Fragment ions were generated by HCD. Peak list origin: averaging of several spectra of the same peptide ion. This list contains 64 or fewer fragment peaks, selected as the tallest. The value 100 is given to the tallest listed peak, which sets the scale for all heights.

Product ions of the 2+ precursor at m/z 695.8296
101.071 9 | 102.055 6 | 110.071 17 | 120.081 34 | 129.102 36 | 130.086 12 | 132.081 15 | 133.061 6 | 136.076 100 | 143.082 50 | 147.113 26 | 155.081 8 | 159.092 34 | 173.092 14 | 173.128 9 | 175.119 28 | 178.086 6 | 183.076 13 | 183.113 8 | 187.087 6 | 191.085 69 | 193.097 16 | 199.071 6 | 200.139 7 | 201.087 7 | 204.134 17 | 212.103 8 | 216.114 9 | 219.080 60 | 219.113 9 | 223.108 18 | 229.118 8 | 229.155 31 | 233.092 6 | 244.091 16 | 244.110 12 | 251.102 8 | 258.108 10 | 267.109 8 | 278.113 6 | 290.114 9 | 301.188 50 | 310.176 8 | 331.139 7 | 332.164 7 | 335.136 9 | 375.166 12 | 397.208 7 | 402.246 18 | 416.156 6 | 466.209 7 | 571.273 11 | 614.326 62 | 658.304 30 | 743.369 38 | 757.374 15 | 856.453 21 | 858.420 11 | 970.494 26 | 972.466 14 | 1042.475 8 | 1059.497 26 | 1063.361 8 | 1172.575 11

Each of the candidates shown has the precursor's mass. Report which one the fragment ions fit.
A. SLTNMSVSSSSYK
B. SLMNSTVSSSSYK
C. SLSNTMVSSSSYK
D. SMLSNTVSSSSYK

Final answer: D, SMLSNTVSSSSYK.

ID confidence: secure
Fragment annotation: [(147.113, "y1+"), (310.176, "y2+"), (397.208, "y3+"), (571.273, "y5+"), (658.304, "y6+"), (757.374, "y7+"), (858.420, "y8+"), (972.466, "y9+"), (1059.497, "y10+"), (1172.575, "y11+"), (219.080, "b2+"), (332.164, "b3+"), (129.102, "y1-H2O+"), (130.086, "y1-NH3+"), (1042.475, "y10-NH3+"), (191.085, "a2+"), (136.076, "imm. Y")]